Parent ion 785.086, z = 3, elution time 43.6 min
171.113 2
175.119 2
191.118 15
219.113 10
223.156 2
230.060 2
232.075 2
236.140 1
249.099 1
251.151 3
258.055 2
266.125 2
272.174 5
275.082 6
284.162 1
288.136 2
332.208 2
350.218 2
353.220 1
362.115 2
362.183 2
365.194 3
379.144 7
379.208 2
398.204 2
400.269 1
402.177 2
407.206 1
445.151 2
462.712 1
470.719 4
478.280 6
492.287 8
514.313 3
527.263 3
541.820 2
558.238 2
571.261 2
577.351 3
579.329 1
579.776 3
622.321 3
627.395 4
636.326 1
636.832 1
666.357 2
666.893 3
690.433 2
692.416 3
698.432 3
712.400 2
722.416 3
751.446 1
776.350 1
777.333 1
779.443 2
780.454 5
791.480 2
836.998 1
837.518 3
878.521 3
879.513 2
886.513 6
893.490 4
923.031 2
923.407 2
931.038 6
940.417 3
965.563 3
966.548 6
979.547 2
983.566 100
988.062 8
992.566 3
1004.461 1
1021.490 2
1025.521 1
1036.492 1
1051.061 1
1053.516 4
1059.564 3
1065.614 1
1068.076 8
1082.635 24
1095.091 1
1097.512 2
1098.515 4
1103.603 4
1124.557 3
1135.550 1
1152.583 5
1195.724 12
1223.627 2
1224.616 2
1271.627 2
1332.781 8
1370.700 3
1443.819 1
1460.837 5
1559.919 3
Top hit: FAC[+57.0215]NSTIVQHLVPTSALNKPR (high, 99%)
Modified residues: carbamidomethylation on C3
Elemental formula: C103H169N31O30S
Calculated mass: 2352.2372 Da
Explained intensity: 76%
Bond coverage: 18 of 20
Neutral mass: 2352.236 Da
Stretches of unproven order: S5-T6, T14-S15
Fragment ions: {"y9+": 983.566, "y10+": 1082.635, "a2+": 191.118, "y11+": 1195.724, "b2+": 219.113, "y9++": 492.287, "y19++": 1068.076, "y18++": 988.062, "y12+": 1332.781, "b3+": 379.144, "y17++": 931.038, "y8+": 886.513, "internal C[+57.0215]N": 275.082, "y9-NH3+": 966.548, "internal IVQH": 478.280, "y13+": 1460.837, "y14++": 780.454, "y2+": 272.174, "y5+": 627.395, "y20++": 1103.603, "y9-H2O+": 965.563, "y16-H2O++": 878.521, "internal VQH": 365.194, "y12++": 666.893, "y19-NH3++": 1059.564, "y6+": 698.432, "y4+": 514.313, "internal HL": 251.151, "b10++": 579.776, "b12+": 1370.700, "y13-NH3++": 722.416, "y14+": 1559.919, "internal C[+57.0215]NS": 362.115, "y18-NH3++": 979.547, "b10-NH3++": 571.261, "internal AC[+57.0215]": 232.075, "internal HLV": 350.218, "b11+": 1271.627, "internal QHL": 379.208, "internal QH": 266.125, "y10++": 541.820, "internal HL-CO": 223.156, "y1+": 175.119, "b9+": 1021.490, "y13-NH3+": 1443.819, "y15++": 836.998, "b7-H2O+": 776.350, "y10-NH3+": 1065.614, "y20-NH3++": 1095.091, "b7-NH3+": 777.333, "b9-NH3+": 1004.461, "y3+": 400.269}

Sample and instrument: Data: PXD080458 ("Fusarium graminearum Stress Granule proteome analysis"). The sample is from Fusarium graminearum. The study characterises heat shock-induced stress granule-like structures in the wheat pathogen Fusarium graminearum, using purification followed by RNA-seq and proteomics. Proteins in the stress granule-enriched fraction were compared with whole-cell lysate under heat shock to find putative stress granule components, such as the mRNA export factor FgYra1. The sample: extract: stress granule-enriched fraction. Digestion was done with trypsin. The mass spectrometer used for acquisition was Q Exactive.